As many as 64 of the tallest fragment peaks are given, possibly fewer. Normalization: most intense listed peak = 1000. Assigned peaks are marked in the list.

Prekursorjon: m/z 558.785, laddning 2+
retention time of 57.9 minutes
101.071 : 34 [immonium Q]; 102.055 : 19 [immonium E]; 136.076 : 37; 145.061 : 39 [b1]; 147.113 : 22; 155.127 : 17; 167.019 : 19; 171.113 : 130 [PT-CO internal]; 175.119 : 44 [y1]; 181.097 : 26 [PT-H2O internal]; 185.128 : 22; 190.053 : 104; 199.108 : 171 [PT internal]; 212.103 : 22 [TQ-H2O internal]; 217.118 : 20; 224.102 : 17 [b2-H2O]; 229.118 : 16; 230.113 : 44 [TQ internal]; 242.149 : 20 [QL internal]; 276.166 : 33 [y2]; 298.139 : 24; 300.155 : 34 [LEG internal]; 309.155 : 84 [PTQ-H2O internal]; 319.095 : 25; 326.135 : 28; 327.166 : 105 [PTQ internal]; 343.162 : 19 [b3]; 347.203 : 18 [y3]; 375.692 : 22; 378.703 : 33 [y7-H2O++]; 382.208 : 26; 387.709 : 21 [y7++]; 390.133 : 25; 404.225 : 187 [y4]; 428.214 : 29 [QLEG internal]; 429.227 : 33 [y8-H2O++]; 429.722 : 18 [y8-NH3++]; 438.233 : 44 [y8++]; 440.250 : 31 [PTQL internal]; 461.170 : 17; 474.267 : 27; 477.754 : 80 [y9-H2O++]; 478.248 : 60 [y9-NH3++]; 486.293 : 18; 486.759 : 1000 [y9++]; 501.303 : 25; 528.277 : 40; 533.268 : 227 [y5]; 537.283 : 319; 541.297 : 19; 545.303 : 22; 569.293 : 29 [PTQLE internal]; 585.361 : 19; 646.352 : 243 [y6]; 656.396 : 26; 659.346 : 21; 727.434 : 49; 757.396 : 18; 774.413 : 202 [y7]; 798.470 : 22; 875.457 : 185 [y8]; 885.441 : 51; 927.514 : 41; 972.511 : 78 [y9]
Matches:
1. [Carbamyl]-TPTQLEGATR - 99%
Mods: carbamylation on the N-terminus; Formula: C45H77N15O18; Theoretical neutral mass: 1115.5571 Da; Explained intensity: 75%; Cleavages seen: 9 of 9; Protein: Metastasis-associated protein MTA2 (MTA2, O94776); Observed mass: 1115.555 Da; Stretches of unproven order: none

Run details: Source organism: Homo sapiens. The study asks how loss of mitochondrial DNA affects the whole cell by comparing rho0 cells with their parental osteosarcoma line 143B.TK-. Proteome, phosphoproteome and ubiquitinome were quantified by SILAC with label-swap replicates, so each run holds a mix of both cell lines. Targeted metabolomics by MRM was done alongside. Protein digestion was performed with trypsin. Note that fragmentation was by HCD.